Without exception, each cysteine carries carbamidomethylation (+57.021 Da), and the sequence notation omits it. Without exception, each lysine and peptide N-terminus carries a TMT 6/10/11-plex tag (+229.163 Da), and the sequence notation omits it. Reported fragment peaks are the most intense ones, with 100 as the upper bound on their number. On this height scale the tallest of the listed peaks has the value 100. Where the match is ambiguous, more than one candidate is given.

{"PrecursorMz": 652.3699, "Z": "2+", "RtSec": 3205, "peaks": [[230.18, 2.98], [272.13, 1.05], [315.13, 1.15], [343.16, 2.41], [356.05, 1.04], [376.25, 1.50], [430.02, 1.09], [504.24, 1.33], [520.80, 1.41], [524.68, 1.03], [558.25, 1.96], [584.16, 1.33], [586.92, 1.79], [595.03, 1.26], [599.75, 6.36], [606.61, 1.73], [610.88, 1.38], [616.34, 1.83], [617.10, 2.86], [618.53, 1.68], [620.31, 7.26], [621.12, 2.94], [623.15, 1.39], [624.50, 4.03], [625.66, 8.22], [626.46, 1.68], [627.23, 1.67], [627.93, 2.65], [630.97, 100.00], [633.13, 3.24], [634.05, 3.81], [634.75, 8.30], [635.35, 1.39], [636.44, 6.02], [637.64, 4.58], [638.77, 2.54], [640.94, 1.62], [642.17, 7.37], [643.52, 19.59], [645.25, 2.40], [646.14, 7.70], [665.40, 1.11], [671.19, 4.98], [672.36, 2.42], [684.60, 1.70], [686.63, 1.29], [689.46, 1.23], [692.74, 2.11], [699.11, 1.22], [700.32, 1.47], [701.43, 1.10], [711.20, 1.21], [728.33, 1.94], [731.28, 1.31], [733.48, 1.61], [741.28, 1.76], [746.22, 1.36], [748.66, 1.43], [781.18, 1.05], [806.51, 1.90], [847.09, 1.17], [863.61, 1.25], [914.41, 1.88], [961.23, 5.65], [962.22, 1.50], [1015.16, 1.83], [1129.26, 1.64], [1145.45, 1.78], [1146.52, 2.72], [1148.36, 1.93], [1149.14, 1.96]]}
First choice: INTLGWTNR
Est. probability: 0.90
Alternatives: n/a
Mods: only the fixed ones | Molecular formula: C55[13C]4H95N16[15N]O16 | Explained intensity: 14% | Bond coverage: 2 of 8 | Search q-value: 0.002 | Measured neutral mass: 1302.725 Da | Residues whose order the peaks leave open: N2-L4, G5-R9
Labelled peaks: y5 633.13, y8 961.23, b1 343.16, b4 671.19, p-H2O^2 643.52, b4 isotope 672.36, y8 isotope 962.22

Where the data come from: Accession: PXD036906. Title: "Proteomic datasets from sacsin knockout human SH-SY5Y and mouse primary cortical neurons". The sample was sourced from Mus musculus. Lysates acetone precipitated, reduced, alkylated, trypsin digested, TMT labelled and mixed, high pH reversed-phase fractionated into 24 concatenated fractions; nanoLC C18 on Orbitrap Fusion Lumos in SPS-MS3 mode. Proteins were cut into peptides with trypsin. The peptide ions were fragmented by CID. Fragments were measured at unit resolution, so match them within 0.5 m/z.